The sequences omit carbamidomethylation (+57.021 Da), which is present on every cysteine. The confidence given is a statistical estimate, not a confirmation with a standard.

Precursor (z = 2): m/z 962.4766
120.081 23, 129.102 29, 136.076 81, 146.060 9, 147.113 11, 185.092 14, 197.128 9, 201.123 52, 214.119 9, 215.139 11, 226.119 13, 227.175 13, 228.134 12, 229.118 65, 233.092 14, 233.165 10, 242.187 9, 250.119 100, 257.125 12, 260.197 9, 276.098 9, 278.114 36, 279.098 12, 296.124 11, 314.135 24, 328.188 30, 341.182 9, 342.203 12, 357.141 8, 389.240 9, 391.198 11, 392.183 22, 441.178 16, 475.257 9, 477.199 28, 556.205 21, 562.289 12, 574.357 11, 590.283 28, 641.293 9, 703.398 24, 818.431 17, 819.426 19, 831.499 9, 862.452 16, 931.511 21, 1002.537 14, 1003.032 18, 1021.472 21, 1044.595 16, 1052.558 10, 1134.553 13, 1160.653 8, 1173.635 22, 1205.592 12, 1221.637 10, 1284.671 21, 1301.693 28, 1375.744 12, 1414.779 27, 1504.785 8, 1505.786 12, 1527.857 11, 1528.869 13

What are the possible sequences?
[+42.0106]-E[-18.0106]Y[+79.9663]LIQELIDEGKIEK
Match confidence: 0.95

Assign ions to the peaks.
129.102 = y1-H2O+; 136.076 = Imm-Y; 147.113 = y1+; 342.203 = int. LID; 389.240 = y3+; 574.357 = y5+; 703.398 = y6+; 818.431 = y7+; 931.511 = y8+; 1044.595 = y9+; 1173.635 = y10+; 1284.671 = y11-NH3+; 1301.693 = y11+; 1414.779 = y12+; 1527.857 = y13+; 1528.869 = y13+ isotope

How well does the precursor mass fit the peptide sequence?
The calculated m/z comes out at 962.4712, for an error of +5.6 ppm.